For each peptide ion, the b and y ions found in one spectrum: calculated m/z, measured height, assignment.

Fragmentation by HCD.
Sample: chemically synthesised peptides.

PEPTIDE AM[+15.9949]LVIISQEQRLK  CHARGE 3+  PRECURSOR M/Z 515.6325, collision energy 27
147.113,20 "y1"
219.080,230 "b2"
260.197,10 "y2"
332.164,90 "b3"
431.232,30 "b4"
444.749,50 "y7++"
501.291,100 "y8++"
544.357,20 "y4"
557.833,290 "y9++"
607.367,390 "y10++"
663.909,999 "y11++"
673.399,40 "y5"
737.427,60 "y12++"
801.458,20 "y6"
888.490,70 "y7"
1001.574,30 "y8"
1114.658,10 "y9"

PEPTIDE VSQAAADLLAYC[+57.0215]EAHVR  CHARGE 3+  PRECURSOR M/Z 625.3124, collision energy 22
175.119,30 "y1"
187.108,210 "b2"
274.187,30 "y2"
315.166,90 "b3"
386.203,130 "b4"
411.246,30 "y3"
457.241,50 "b5"
467.714,40 "y7++"
482.283,20 "y4"
503.232,80 "y8++"
528.278,10 "b6"
559.774,90 "y9++"
611.326,30 "y5"
616.316,100 "y10++"
673.830,200 "y11++"
709.348,400 "y12++"
744.867,659 "y13++"
756.389,10 "b8"
771.357,70 "y6"
780.385,999 "y14++"
844.415,490 "y15++"
887.931,450 "y16++"
934.420,80 "y7"
1005.457,80 "y8"
1118.541,30 "y9"

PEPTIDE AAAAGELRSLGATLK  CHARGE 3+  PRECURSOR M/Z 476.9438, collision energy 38
143.081,999 "b2"
147.113,609 "y1"
214.119,240 "b3"
260.197,280 "y2"
361.245,90 "y3"
432.282,20 "y4"
479.806,130 "y9++"
489.303,60 "y5"
544.327,30 "y10++"
572.838,270 "y11++"
602.387,20 "y6"
608.356,360 "y12++"
643.875,300 "y13++"
679.394,80 "y14++"
689.419,40 "y7"
845.520,10 "y8"
958.604,30 "y9"
997.543,30 "b11"
1087.647,20 "y10"
1144.668,40 "y11"
1215.706,10 "y12"

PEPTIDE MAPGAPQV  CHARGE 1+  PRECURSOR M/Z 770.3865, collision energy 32
203.085,20 "b2"
246.145,70 "y2"
343.198,999 "y3"
357.159,50 "b4"
414.235,60 "y4"
428.196,60 "b5"
471.256,10 "y5"
525.249,10 "b6"
568.309,509 "y6"
639.346,10 "y7"

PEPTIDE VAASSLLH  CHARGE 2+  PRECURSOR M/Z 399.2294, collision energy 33
156.077,999 "y1"
171.113,280 "b2"
242.150,20 "b3"
269.161,220 "y2"
382.245,30 "y3"
469.277,50 "y4"
556.309,90 "y5"
627.346,170 "y6"
642.382,40 "b7"
698.383,110 "y7"

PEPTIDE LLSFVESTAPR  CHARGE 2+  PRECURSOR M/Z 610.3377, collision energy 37
175.119,110 "y1"
227.175,330 "b2"
272.172,140 "y2"
314.207,140 "b3"
343.209,90 "y3"
444.257,100 "y4"
531.289,430 "y5"
660.331,609 "y6"
759.400,519 "y7"
906.468,270 "y8"
993.500,999 "y9"
1106.584,80 "y10"

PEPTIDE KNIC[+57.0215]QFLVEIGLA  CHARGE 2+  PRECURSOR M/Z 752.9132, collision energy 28
203.139,480 "y2"
260.160,290 "y3"
356.229,90 "b3"
373.245,340 "y4"
396.197,60 "b6++"
452.739,270 "b7++"
502.273,579 "b8++"
516.260,80 "b4"
566.795,999 "b9++"
601.356,70 "y6"
623.337,290 "b10++"
644.318,110 "b5"
651.847,819 "b11++"
708.389,70 "b12++"
791.387,180 "b6"
904.471,529 "b7"
1003.539,789 "b8"
1132.582,939 "b9"
1245.666,230 "b10"
1302.688,529 "b11"

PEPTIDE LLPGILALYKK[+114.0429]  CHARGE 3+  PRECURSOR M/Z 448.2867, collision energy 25
227.175,300 "b2"
261.156,70 "y1"
381.250,130 "b4"
389.251,90 "y2"
481.805,10 "y7++"
494.334,10 "b5"
552.314,220 "y3"
558.842,999 "y9++"
615.384,20 "y10++"
665.398,180 "y4"
678.455,10 "b7"
736.435,300 "y5"
849.519,180 "y6"
962.603,20 "y7"
1019.625,60 "y8"